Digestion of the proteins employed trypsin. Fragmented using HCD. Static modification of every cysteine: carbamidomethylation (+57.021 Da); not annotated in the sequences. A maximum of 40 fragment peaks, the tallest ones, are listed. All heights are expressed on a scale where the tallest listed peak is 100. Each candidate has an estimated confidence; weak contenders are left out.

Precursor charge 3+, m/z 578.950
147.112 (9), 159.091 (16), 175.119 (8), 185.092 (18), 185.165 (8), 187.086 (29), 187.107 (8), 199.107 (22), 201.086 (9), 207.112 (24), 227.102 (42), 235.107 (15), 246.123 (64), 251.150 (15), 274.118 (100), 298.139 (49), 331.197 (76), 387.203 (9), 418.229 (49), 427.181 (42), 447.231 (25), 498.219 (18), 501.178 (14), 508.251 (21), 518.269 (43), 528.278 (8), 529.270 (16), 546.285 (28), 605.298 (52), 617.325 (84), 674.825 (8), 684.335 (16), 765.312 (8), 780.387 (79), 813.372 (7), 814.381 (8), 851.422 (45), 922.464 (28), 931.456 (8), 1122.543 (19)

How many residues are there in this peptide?
16 residues.

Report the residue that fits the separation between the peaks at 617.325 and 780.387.
The residue matching the gap of 163.062 is tyrosine (Y), residue mass 163.063.

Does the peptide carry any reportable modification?
No, none.

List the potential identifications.
- SWLPEAEAAYAQSPSK [0.99]

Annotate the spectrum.
274.118 (b2), 617.325 (y6), 780.387 (y7), 331.197 (y3), 246.123 (a2), 298.139 (internal-PEA), 418.229 (y4), 851.422 (y8), 227.102 (internal-PE), 427.181 (internal-PEAE), 546.285 (y5), 922.464 (y9), 207.112 (internal-AY-CO), 199.107 (internal-PE-CO), 1122.543 (y11), 498.219 (internal-PEAEA), 185.092 (internal-SP), 159.091 (Imm-W), 684.335 (b6), 235.107 (internal-AY), 147.112 (y1), 201.086 (internal-EA), 387.203 (b3), 528.278 (y5-H2O), 674.825 (y13(2+)), 813.372 (b7)

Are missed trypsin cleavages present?
No missed cleavages.